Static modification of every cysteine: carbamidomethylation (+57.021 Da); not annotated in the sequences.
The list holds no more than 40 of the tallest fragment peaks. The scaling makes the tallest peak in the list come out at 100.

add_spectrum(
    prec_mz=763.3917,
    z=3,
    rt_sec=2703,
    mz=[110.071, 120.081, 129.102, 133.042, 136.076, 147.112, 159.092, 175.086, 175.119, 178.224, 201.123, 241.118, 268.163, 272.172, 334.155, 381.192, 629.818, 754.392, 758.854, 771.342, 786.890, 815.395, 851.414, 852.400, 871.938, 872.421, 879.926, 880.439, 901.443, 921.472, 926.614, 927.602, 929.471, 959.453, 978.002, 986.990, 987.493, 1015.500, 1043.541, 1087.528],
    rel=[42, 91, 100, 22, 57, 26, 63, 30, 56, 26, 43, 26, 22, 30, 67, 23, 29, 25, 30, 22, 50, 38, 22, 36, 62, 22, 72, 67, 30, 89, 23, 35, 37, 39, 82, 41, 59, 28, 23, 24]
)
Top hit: FWLVINQEGNMVTARQEPR - 90%
Molecular formula: C101H158N30O29S | Monoisotopic mass: 2287.1532 Da | Error: +0.0 ppm | Intensity explained: 39% | Precursor neutral mass: 2287.153 Da | Stretches of unproven order: F1-W2, N6-E8, G9-R15, Q16-E17
Peak identities:
  120.081 F immonium
  921.472 y16²⁺
  978.002 y17²⁺
  334.155 b2
  880.439 b15²⁺
  159.092 W immonium
  871.938 y15²⁺
  175.119 y1
  815.395 y14²⁺
  272.172 y2
  629.818 y11²⁺

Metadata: Fragment ions were generated by HCD. Material: synthetic peptides.